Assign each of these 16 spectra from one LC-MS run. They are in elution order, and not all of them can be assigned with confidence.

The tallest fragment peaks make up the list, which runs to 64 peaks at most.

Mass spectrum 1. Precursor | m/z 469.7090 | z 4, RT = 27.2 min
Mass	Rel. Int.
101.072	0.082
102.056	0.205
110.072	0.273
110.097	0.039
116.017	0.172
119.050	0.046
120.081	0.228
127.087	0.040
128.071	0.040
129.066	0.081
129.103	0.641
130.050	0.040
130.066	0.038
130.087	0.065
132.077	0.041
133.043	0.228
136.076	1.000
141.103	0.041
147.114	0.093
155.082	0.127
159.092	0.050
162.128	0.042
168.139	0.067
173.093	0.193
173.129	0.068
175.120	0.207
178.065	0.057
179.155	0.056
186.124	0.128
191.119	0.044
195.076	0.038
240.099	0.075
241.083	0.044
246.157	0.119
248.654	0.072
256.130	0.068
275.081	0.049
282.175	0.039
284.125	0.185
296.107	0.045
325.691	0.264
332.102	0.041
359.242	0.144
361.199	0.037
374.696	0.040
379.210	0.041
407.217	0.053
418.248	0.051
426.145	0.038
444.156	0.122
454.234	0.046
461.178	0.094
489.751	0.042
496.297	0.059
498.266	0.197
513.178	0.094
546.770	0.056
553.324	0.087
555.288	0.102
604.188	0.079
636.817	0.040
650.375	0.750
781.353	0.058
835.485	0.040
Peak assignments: [(175.120, "y1"), (246.157, "y2"), (359.242, "y3"), (496.297, "y4"), (248.654, "y4++"), (553.324, "y5"), (650.375, "y6"), (325.691, "y6++"), (835.485, "y8"), (418.248, "y8++"), (498.266, "y9++"), (555.288, "y10++"), (636.817, "y11++"), (284.125, "b2"), (444.156, "b3"), (604.188, "b4"), (489.751, "y9-NH3++"), (546.770, "y10-NH3++"), (426.145, "b3-H2O"), (128.071, "a1"), (256.130, "a2"), (127.087, "int PG-CO"), (155.082, "int PG"), (186.124, "int GK"), (275.081, "int NC[+57.0215]"), (332.102, "int NC[+57.0215]G"), (379.210, "int GHLA"), (101.072, "immonium Q"), (102.056, "immonium E"), (110.072, "immonium H"), (133.043, "immonium C(cam)"), (136.076, "immonium Y")]
Assignment: [+26.0157]-EQC[+57.0215]C[+57.0215]YNC[+57.0215]GKPGHLAR
Estimated probability: 90%
Monoisotopic mass: 1874.7974 Da | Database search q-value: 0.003

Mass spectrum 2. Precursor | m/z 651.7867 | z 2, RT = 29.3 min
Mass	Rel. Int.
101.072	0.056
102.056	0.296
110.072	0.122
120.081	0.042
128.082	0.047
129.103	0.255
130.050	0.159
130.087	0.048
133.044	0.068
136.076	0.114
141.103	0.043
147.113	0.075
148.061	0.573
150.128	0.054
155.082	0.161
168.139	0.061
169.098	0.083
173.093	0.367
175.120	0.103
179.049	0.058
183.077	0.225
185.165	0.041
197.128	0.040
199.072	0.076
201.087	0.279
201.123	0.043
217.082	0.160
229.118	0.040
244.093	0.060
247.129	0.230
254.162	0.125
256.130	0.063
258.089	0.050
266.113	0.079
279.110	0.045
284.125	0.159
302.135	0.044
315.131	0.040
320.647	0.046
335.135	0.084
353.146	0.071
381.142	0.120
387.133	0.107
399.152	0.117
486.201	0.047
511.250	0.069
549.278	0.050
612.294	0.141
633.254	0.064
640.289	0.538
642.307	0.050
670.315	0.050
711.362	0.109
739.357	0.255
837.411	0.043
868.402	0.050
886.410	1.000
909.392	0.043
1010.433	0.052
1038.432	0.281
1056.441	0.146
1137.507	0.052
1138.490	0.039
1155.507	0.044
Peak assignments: [(148.061, "y1"), (247.129, "y2"), (633.254, "y5"), (886.410, "y7"), (201.087, "b2"), (302.135, "b3"), (670.315, "b6"), (1056.441, "b9"), (1155.507, "b10"), (130.050, "y1-H2O"), (229.118, "y2-H2O"), (868.402, "y7-H2O"), (183.077, "b2-H2O"), (284.125, "b3-H2O"), (399.152, "b4-H2O"), (909.392, "b8-H2O"), (1038.432, "b9-H2O"), (1137.507, "b10-H2O"), (1138.490, "b10-NH3"), (102.056, "a1"), (173.093, "a2"), (199.072, "int TD-H2O"), (217.082, "int TD"), (254.162, "int PR"), (387.133, "int PC[+57.0215]E"), (486.201, "int PC[+57.0215]EV"), (640.289, "int PRPC[+57.0215]E"), (739.357, "int PRPC[+57.0215]EV"), (133.044, "immonium C(cam)")]
Assignment: EATDPRPC[+57.0215]EVE
Estimated probability: 99%
Monoisotopic mass: 1301.5558 Da | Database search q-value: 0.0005 | Cleavage: one end was not made by the enzyme

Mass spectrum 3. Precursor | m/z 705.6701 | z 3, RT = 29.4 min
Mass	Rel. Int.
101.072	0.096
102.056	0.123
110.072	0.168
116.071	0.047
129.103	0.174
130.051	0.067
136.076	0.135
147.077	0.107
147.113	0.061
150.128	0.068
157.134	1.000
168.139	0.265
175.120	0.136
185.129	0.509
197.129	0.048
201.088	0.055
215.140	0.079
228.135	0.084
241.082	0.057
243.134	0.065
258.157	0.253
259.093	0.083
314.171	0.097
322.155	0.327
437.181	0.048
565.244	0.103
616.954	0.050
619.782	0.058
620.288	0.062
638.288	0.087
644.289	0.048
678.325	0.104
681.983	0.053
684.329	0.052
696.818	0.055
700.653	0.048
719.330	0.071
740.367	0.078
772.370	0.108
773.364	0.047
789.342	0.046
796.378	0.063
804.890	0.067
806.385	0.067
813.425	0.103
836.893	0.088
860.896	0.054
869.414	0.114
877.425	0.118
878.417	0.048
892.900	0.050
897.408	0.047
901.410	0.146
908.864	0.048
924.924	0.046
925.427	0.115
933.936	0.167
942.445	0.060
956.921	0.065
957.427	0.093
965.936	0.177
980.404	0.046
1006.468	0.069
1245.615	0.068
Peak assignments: [(175.120, "y1"), (322.155, "y2"), (437.181, "y3"), (565.244, "y4"), (678.325, "y5"), (806.385, "y6"), (877.425, "y7"), (1006.468, "y8"), (772.370, "y12++"), (836.893, "y13++"), (901.410, "y14++"), (965.936, "y15++"), (644.289, "y15+++"), (681.983, "y16+++"), (185.129, "b2"), (314.171, "b3"), (619.782, "b10++"), (719.330, "b12++"), (897.408, "b15++"), (258.157, "y2-CH4SO"), (813.425, "y7-CH4SO"), (740.367, "y12-CH4SO++"), (804.890, "y13-CH4SO++"), (869.414, "y14-CH4SO++"), (892.900, "y14-NH3++"), (933.936, "y15-CH4SO++"), (956.921, "y15-H2O++"), (957.427, "y15-NH3++"), (157.134, "a2"), (684.329, "precursor-CH4SO+++"), (201.088, "int EA"), (215.140, "int LE-CO"), (241.082, "int EE-H2O"), (243.134, "int LE"), (259.093, "int EE"), (101.072, "immonium Q"), (102.056, "immonium E"), (110.072, "immonium H"), (620.288, "b10++ M+1")]
Assignment: ALEEETKNH[+57.0215]EAQIQDM[+15.9949]R
Estimated probability: 45%
Other possibilities: ALEEETK[+57.0215]NHEAQIQDM[+15.9949]R (confidence 25%); something unlisted (confidence 30%)
The site of the modification is ambiguous.

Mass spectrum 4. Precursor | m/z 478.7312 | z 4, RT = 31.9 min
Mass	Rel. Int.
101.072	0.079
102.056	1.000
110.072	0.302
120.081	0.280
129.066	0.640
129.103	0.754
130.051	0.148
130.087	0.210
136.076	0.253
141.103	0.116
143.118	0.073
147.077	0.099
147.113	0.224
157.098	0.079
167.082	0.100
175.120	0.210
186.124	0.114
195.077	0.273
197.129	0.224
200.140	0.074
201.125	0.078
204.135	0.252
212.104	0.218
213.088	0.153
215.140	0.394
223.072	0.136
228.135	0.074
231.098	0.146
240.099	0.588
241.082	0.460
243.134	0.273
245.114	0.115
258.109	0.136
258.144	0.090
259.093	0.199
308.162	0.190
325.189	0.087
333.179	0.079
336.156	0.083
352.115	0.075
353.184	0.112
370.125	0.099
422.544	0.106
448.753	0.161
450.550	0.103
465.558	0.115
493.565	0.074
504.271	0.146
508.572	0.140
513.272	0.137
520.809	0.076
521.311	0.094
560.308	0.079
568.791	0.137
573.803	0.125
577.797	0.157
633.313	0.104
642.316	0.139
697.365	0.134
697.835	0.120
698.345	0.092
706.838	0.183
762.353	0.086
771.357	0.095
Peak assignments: [(147.113, "y1"), (333.179, "y2"), (560.308, "y4"), (697.365, "y5"), (448.753, "y7++"), (513.272, "y8++"), (577.797, "y9++"), (642.316, "y10++"), (706.838, "y11++"), (771.357, "y12++"), (258.109, "b2"), (129.103, "y1-H2O"), (130.087, "y1-NH3"), (504.271, "y8-H2O++"), (568.791, "y9-H2O++"), (633.313, "y10-H2O++"), (697.835, "y11-H2O++"), (762.353, "y12-H2O++"), (240.099, "b2-H2O"), (241.082, "b2-NH3"), (353.184, "b3-H2O"), (102.056, "a1"), (200.140, "int AK"), (215.140, "int LE-CO"), (228.135, "int NL"), (231.098, "int EE-CO"), (243.134, "int LE"), (259.093, "int EE"), (101.072, "immonium Q"), (110.072, "immonium H")]
Assignment: EQLEEEEEAKHNLE[+57.0215]K
Estimated probability: 60%
Other possibilities: EQLEEEEEAKH[+57.0215]NLEK (confidence 10%); something unlisted (confidence 30%)
The site of the modification is ambiguous.

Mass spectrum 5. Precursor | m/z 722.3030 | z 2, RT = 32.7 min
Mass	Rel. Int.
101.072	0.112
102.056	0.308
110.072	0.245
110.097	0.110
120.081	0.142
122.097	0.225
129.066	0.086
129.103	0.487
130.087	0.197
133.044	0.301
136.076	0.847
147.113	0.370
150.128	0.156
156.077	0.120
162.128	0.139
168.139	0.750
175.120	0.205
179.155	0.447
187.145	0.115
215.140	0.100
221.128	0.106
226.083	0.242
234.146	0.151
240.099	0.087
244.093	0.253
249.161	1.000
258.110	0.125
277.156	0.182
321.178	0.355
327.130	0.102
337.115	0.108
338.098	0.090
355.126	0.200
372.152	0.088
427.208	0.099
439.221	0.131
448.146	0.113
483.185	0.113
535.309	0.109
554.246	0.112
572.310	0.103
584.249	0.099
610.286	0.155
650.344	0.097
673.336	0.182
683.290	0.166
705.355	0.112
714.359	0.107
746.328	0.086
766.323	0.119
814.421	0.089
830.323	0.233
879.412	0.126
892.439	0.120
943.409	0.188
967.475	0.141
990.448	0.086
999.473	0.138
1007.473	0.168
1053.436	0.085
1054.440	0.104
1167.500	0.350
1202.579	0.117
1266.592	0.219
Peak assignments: [(147.113, "y1"), (439.221, "y3"), (554.246, "y4"), (683.290, "y5"), (830.323, "y6"), (943.409, "y7"), (244.093, "b2"), (129.103, "y1-H2O"), (130.087, "y1-NH3"), (766.323, "y6-CH4SO"), (879.412, "y7-CH4SO"), (1007.473, "y8-CH4SO"), (1054.440, "y8-NH3"), (226.083, "b2-H2O"), (355.126, "b3-H2O"), (483.185, "b4-H2O"), (102.056, "a1"), (372.152, "int NEQ"), (101.072, "immonium Q"), (136.076, "immonium Y")]
Assignment: ENEQLM[+15.9949]EDYEK
Estimated probability: 99%
Monoisotopic mass: 1442.5871 Da | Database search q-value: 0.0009 | Cleavage: one end was not made by the enzyme

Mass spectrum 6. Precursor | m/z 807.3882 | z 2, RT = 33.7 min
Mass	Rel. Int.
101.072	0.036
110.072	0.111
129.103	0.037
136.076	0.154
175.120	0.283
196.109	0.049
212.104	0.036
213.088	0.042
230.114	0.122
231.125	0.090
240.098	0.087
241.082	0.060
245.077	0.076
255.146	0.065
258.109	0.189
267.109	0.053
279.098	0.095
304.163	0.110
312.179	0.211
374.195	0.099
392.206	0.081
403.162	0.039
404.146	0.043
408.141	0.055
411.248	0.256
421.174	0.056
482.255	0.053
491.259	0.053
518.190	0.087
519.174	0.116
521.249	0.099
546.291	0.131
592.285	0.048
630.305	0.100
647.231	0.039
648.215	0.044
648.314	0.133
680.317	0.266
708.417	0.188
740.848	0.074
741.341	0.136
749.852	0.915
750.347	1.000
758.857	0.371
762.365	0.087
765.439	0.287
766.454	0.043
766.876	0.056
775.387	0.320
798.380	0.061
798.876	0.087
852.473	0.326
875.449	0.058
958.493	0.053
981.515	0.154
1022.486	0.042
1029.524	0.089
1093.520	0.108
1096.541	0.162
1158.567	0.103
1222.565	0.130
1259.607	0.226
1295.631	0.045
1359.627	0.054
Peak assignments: no assignments
Assignment: not identified

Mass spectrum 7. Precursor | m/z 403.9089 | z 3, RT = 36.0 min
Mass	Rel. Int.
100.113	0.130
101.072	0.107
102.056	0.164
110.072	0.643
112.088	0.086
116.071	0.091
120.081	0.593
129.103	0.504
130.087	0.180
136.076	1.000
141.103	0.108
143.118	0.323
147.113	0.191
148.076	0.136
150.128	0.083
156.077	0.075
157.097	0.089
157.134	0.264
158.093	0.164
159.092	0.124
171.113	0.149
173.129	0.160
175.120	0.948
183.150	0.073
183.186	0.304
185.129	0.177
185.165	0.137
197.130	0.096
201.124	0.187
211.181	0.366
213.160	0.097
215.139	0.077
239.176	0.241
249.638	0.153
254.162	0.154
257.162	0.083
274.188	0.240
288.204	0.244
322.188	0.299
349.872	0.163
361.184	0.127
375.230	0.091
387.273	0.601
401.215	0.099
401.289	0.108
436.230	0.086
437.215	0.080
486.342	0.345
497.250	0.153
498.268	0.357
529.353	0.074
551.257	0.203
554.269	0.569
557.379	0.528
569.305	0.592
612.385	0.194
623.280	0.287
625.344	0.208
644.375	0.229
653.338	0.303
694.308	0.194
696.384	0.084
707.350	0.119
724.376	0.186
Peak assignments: [(175.120, "y1"), (274.188, "y2"), (387.273, "y3"), (486.342, "y4"), (557.379, "y5"), (254.162, "b2"), (497.250, "b4"), (554.269, "b5"), (653.338, "b6"), (724.376, "b7"), (158.093, "y1-NH3"), (257.162, "y2-NH3"), (707.350, "b7-NH3"), (625.344, "a6"), (696.384, "a7"), (101.072, "immonium Q"), (112.088, "immonium R-NH3")]
Assignment: RPQDGVAVLVR
Estimated probability: 99%
Monoisotopic mass: 1208.6990 Da | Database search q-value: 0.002 | Cleavage: one end was not made by the enzyme

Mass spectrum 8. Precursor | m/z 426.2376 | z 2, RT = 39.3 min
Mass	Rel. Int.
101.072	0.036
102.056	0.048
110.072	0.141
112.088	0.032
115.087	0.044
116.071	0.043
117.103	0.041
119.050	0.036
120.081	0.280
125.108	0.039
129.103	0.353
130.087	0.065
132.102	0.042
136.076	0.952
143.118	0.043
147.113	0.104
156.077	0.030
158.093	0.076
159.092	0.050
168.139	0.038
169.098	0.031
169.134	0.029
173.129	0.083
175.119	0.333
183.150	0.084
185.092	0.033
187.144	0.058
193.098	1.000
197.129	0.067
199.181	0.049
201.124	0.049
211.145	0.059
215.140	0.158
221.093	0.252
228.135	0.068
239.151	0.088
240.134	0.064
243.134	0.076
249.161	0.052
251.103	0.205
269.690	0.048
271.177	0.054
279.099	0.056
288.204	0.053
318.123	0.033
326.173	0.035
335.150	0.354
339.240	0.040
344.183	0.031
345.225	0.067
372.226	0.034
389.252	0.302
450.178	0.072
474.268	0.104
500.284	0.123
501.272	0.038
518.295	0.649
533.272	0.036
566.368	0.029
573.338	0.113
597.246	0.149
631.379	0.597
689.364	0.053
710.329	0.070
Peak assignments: [(175.119, "y1"), (288.204, "y2"), (389.252, "y3"), (518.295, "y4"), (631.379, "y5"), (221.093, "b2"), (158.093, "y1-NH3"), (271.177, "y2-NH3"), (372.226, "y3-NH3"), (500.284, "y4-H2O"), (501.272, "y4-NH3"), (193.098, "a2"), (187.144, "int TL-CO"), (197.129, "int TL-H2O"), (215.140, "int TL"), (243.134, "int IE"), (326.173, "int IET-H2O"), (344.183, "int IET"), (102.056, "immonium E"), (112.088, "immonium R-NH3"), (136.076, "immonium Y")]
Assignment: GYIETLR
Estimated probability: 99%
Monoisotopic mass: 850.4549 Da | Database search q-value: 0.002 | Cleavage: one end was not made by the enzyme

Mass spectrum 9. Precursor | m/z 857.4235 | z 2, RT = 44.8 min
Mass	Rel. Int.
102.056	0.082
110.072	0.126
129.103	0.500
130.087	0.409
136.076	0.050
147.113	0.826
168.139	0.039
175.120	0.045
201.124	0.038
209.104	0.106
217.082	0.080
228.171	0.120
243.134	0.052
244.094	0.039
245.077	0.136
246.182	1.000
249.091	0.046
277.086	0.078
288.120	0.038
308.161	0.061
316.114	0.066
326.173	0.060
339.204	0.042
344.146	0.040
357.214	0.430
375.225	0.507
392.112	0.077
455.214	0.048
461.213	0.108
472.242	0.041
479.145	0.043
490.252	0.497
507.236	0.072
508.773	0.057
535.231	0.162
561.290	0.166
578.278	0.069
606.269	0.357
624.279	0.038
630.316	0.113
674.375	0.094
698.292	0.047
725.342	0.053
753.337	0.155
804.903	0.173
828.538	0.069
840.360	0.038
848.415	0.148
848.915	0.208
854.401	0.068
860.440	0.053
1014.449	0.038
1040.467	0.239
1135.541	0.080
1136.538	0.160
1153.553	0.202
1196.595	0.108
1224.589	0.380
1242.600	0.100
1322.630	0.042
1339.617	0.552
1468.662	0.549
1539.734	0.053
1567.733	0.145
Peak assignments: no assignments
Assignment: unassigned

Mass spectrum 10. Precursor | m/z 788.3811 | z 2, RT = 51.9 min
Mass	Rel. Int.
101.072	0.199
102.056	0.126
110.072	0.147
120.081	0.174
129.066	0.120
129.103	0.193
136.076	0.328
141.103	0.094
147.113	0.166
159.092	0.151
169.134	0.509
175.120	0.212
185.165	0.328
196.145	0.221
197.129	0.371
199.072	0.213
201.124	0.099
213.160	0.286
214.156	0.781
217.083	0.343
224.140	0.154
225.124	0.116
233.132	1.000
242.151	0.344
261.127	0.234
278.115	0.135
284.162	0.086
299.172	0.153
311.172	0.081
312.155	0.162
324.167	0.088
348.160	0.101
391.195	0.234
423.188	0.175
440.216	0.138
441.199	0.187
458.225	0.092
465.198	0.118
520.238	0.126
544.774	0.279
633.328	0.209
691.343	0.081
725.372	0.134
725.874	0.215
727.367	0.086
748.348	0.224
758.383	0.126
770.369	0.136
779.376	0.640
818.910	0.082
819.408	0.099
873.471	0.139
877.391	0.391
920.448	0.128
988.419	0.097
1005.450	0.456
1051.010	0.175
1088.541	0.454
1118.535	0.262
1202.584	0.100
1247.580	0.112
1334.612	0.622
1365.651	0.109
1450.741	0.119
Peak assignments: [(175.120, "y1"), (391.195, "y3"), (520.238, "y4"), (633.328, "y5"), (748.348, "y6"), (877.391, "y7"), (1005.450, "y8"), (1118.535, "y9"), (1247.580, "y10"), (1334.612, "y11"), (242.151, "b2"), (458.225, "b4"), (988.419, "y8-NH3"), (224.140, "b2-H2O"), (225.124, "b2-NH3"), (311.172, "b3-H2O"), (312.155, "b3-NH3"), (440.216, "b4-H2O"), (441.199, "b4-NH3"), (101.072, "a1"), (214.156, "a2"), (779.376, "precursor-H2O++"), (199.072, "int SE-H2O"), (201.124, "int IS"), (217.083, "int SE"), (102.056, "immonium E")]
Assignment: QISELQEDLESER
Estimated probability: 99%
Monoisotopic mass: 1574.7424 Da | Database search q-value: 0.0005 | Cleavage: one end was not made by the enzyme

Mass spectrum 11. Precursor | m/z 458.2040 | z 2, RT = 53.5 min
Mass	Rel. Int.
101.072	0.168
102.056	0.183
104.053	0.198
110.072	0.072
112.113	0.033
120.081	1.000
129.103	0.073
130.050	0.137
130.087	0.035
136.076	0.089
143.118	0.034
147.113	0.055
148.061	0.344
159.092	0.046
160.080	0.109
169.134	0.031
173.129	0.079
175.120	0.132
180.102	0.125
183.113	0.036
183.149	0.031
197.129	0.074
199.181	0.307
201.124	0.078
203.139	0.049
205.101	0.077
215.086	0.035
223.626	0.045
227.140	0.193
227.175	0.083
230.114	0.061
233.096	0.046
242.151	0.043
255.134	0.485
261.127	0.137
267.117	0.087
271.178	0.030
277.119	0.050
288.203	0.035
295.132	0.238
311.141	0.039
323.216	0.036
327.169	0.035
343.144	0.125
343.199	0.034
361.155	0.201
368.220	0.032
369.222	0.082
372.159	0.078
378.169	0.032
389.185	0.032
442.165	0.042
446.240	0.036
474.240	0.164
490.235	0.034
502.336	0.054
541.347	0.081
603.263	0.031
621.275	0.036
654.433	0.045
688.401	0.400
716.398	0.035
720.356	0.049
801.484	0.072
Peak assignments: [(148.061, "y1"), (295.132, "y2"), (442.165, "y3"), (233.096, "b2"), (361.155, "b3"), (474.240, "b4"), (621.275, "b5"), (130.050, "y1-H2O"), (277.119, "y2-H2O"), (378.169, "y3-CH4SO"), (720.356, "y6-CH4SO"), (215.086, "b2-H2O"), (343.144, "b3-H2O"), (603.263, "b5-H2O"), (205.101, "a2"), (343.199, "int TQI"), (389.185, "int QIM[+15.9949]"), (490.235, "int TQIM[+15.9949]"), (101.072, "immonium Q"), (102.056, "immonium E"), (104.053, "immonium M"), (120.081, "immonium F")]
Assignment: MTQIM[+15.9949]FE
Estimated probability: 99%
Monoisotopic mass: 914.3878 Da | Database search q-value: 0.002 | Cleavage: one end was not made by the enzyme

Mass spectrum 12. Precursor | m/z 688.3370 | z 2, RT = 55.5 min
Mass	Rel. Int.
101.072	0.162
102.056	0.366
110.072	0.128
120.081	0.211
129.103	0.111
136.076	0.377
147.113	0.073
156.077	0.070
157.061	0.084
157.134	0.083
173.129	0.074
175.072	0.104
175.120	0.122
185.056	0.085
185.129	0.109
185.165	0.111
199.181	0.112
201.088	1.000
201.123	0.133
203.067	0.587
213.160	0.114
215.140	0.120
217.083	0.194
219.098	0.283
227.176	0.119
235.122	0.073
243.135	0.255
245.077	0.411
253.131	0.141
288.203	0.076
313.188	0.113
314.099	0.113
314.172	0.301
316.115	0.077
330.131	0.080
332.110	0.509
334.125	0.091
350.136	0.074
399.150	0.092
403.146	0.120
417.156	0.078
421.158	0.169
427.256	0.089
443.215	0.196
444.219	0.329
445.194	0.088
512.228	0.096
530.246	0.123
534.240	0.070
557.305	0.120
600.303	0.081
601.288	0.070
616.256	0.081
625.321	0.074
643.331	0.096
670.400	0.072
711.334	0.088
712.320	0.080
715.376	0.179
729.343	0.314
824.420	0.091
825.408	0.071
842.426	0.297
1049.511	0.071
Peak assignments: [(219.098, "y2"), (334.125, "y3"), (421.158, "y4"), (534.240, "y5"), (185.129, "b2"), (313.188, "b3"), (600.303, "b6"), (729.343, "b7"), (842.426, "b8"), (201.088, "y2-H2O"), (316.115, "y3-H2O"), (403.146, "y4-H2O"), (711.334, "b7-H2O"), (712.320, "b7-NH3"), (824.420, "b8-H2O"), (825.408, "b8-NH3"), (157.134, "a2"), (314.099, "int SDE-H2O"), (314.172, "int AEL"), (330.131, "int EAE"), (332.110, "int SDE"), (427.256, "int AELI"), (443.215, "int EAEL"), (445.194, "int ISDE"), (101.072, "immonium Q"), (102.056, "immonium E")]
Assignment: IAQSEAELISDEA
Estimated probability: 99%
Monoisotopic mass: 1374.6515 Da | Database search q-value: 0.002 | Cleavage: one end was not made by the enzyme

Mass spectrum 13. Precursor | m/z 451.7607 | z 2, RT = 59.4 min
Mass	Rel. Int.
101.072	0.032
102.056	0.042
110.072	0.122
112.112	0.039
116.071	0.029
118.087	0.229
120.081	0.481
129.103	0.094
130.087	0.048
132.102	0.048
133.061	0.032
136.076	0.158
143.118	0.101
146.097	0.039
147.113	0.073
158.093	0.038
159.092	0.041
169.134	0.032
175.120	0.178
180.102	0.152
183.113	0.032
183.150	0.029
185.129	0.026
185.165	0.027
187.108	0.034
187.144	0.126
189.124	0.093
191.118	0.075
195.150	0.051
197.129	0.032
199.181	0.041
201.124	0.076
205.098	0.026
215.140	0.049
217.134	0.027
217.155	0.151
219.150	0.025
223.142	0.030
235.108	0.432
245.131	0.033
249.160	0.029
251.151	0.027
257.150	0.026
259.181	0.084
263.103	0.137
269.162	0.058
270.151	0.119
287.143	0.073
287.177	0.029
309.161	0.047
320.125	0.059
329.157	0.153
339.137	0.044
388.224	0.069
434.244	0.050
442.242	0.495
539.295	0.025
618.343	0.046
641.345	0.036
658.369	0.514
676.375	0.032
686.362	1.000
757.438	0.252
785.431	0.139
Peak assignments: [(118.087, "y1"), (217.155, "y2"), (329.157, "b3"), (442.242, "b4"), (539.295, "b5"), (270.151, "b5++"), (686.362, "b6"), (785.431, "b7"), (658.369, "a6"), (757.438, "a7"), (217.134, "int PF-CO"), (245.131, "int PF"), (120.081, "immonium F")]
Assignment: RGDLPFVV
Estimated probability: 95%
Monoisotopic mass: 901.5022 Da | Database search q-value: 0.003 | Cleavage: one end was not made by the enzyme

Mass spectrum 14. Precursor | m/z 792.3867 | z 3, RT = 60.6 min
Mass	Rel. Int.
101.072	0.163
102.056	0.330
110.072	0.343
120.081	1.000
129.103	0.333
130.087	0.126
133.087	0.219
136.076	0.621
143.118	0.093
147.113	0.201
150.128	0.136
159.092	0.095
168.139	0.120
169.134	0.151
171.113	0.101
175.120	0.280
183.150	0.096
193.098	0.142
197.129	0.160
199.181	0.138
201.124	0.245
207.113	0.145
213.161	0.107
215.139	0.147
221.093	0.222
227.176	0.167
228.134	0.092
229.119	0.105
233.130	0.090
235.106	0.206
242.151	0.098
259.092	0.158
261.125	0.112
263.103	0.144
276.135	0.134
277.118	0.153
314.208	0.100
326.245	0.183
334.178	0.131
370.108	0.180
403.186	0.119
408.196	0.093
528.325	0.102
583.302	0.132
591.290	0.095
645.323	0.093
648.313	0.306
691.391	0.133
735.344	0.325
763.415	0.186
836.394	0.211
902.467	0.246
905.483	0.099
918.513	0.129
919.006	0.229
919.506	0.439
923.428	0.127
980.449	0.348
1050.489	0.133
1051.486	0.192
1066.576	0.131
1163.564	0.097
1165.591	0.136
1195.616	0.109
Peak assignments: [(147.113, "y1"), (591.290, "y5"), (648.313, "y6"), (735.344, "y7"), (836.394, "y8"), (923.428, "y9"), (980.449, "y10"), (1051.486, "y11"), (691.391, "b7"), (919.506, "b9"), (1066.576, "b10"), (1195.616, "b11"), (130.087, "y1-NH3"), (902.467, "b9-NH3"), (129.103, "a2"), (102.056, "immonium E"), (110.072, "immonium H"), (120.081, "immonium F")]
Assignment: GVLHLGNIDFEEAGSTSGGC[+57.0215]NLK
Estimated probability: 99%
Monoisotopic mass: 2374.1223 Da | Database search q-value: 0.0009 | Cleavage: one end was not made by the enzyme

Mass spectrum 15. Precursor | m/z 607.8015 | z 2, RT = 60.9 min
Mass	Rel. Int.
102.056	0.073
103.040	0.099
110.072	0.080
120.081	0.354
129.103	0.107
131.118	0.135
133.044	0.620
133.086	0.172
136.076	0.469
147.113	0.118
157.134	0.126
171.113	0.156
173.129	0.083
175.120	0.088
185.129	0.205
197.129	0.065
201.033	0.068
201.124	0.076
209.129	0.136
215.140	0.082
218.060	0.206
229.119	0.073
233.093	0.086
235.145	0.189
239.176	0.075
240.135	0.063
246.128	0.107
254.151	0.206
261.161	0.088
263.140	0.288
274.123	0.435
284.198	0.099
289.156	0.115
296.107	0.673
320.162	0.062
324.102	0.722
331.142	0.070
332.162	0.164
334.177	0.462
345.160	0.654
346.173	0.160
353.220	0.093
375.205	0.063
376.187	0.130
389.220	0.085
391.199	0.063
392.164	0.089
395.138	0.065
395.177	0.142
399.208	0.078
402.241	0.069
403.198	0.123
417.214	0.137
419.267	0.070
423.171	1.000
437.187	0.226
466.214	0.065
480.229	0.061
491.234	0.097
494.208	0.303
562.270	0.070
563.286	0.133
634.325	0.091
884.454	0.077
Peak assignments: no assignments
Assignment: unknown

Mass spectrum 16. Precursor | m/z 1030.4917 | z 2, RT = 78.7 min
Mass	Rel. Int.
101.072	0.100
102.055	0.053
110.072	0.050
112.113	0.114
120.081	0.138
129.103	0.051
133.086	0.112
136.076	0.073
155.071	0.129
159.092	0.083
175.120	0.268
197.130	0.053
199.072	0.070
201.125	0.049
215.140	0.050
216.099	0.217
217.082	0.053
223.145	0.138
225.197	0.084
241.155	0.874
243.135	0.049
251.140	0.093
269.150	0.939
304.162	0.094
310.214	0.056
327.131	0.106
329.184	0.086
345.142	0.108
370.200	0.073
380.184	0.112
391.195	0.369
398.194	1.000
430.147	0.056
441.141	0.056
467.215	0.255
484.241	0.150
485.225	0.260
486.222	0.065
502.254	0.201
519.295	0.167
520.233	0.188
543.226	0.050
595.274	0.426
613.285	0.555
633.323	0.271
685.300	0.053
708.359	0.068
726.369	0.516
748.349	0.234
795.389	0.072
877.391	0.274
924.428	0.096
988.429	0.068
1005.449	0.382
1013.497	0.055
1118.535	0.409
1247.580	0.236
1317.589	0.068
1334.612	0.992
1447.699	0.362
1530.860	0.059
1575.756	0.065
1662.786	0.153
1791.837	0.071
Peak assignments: [(175.120, "y1"), (304.162, "y2"), (391.195, "y3"), (520.233, "y4"), (633.323, "y5"), (748.349, "y6"), (877.391, "y7"), (1005.449, "y8"), (1118.535, "y9"), (1247.580, "y10"), (1334.612, "y11"), (1447.699, "y12"), (1575.756, "y13"), (1662.786, "y14"), (1791.837, "y15"), (269.150, "b2"), (398.194, "b3"), (485.225, "b4"), (613.285, "b5"), (726.369, "b6"), (988.429, "y8-NH3"), (1317.589, "y11-NH3"), (251.140, "b2-H2O"), (380.184, "b3-H2O"), (467.215, "b4-H2O"), (595.274, "b5-H2O"), (708.359, "b6-H2O"), (795.389, "b7-H2O"), (924.428, "b8-H2O"), (241.155, "a2"), (370.200, "a3"), (199.072, "int ES-H2O"), (201.125, "int IS"), (215.140, "int LE-CO"), (216.099, "int SQ"), (217.082, "int ES"), (243.135, "int LE"), (327.131, "int ESQ-H2O"), (329.184, "int SQI"), (345.142, "int ESQ"), (486.222, "int LQED"), (101.072, "immonium Q"), (102.055, "immonium E")]
Assignment: [+26.0157]-ELESQISELQEDLESER
Estimated probability: 85%
Other possibilities: something unlisted (confidence 15%)
Monoisotopic mass: 2058.9593 Da | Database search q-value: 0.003

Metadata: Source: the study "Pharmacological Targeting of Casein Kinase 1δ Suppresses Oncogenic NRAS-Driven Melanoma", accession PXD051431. The sample was sourced from Homo sapiens. Conditions of this sample: strain: SK-MEL-103; material: cells; treatment: bait: FLAG-S-NRAS Q61R; extract: tandem affinity purification (anti-FLAG then S-protein). The protease here was trypsin. MS2 spectra: HCD, acquired on Q Exactive.